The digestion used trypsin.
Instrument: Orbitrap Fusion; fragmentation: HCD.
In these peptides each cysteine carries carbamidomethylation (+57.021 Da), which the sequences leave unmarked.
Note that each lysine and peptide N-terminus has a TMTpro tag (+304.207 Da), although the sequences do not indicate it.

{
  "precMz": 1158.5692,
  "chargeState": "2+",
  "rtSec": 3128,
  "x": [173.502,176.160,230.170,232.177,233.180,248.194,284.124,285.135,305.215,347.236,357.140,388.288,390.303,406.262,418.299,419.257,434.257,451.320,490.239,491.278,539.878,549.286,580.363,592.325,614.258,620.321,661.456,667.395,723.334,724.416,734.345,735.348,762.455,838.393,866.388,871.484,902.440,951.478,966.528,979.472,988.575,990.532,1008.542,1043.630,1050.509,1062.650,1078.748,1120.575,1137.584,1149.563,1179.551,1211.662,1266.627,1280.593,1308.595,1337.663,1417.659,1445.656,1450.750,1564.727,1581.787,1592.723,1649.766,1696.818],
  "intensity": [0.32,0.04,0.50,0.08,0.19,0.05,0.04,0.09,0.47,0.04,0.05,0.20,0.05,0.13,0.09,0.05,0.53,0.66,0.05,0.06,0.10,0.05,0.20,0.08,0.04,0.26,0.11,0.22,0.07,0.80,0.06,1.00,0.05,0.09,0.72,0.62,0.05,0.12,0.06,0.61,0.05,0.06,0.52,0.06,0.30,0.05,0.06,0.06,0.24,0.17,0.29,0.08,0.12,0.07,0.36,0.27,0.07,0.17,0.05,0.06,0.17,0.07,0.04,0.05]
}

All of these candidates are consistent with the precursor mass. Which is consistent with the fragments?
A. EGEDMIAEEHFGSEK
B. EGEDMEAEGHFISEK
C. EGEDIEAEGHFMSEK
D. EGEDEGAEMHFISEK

A fits best.

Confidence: very high
Marked peaks:
  285.135 internal-HF
  305.215 whole tag
  406.262 a(1)+
  434.257 b(1)+
  451.320 y(1)+
  491.278 b(2)+
  580.363 y(2)+
  592.325 a(3)+
  620.321 b(3)+
  667.395 y(3)+
  723.334 b(10)++
  724.416 y(4)+
  735.348 b(4)+
  838.393 a(5)+
  866.388 b(5)+
  871.484 y(5)+
  951.478 a(6)+
  979.472 b(6)+
  990.532 y(6)-H2O+
  1008.542 y(6)+
  1050.509 b(7)+
  1137.584 y(7)+
  1149.563 parent-H2O++
  1179.551 b(8)+
  1266.627 y(8)+
  1280.593 a(9)+
  1308.595 b(9)+
  1337.663 y(9)+
  1417.659 a(10)+
  1445.656 b(10)+
  1450.750 y(10)+
  1564.727 a(11)+
  1581.787 y(11)+
  1592.723 b(11)+
  1696.818 y(12)+